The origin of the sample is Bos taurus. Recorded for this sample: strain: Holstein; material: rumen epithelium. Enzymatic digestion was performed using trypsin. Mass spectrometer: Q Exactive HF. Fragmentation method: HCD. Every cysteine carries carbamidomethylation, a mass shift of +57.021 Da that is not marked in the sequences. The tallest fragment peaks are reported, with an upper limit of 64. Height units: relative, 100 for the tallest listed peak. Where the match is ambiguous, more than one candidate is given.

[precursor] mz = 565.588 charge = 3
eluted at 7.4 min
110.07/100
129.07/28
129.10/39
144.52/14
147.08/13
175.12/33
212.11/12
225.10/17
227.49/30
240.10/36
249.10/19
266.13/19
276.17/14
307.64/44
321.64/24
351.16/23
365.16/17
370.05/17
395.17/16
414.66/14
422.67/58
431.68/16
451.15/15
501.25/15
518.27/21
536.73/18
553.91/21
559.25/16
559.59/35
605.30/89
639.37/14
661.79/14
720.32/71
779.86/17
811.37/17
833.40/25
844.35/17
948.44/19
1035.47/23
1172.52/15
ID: EQHQHSDLDSNQTR
ID confidence: high
Mods: none
Formula: C66H103N25O28
Theoretical neutral mass: 1693.7404 Da
Share of listed intensity explained: 64%
Bonds covered: 10 of 13
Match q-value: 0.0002
Residues whose order the peaks leave open: E1-H3, N11-Q12
Peaks accounted for: {"175.12": "y1", "276.17": "y2", "518.27": "y4", "605.30": "y5", "720.32": "y6", "833.40": "y7", "948.44": "y8", "1035.47": "y9", "1172.52": "y10", "395.17": "b3", "431.68": "b7^2", "240.10": "b2-18", "321.64": "b5-18^2", "365.16": "b6-18^2", "844.35": "b7-18", "422.67": "b7-18^2", "536.73": "b9-18^2", "559.59": "parent-18^3", "225.10": "int(HS)", "266.13": "int(QH)", "110.07": "H immonium"}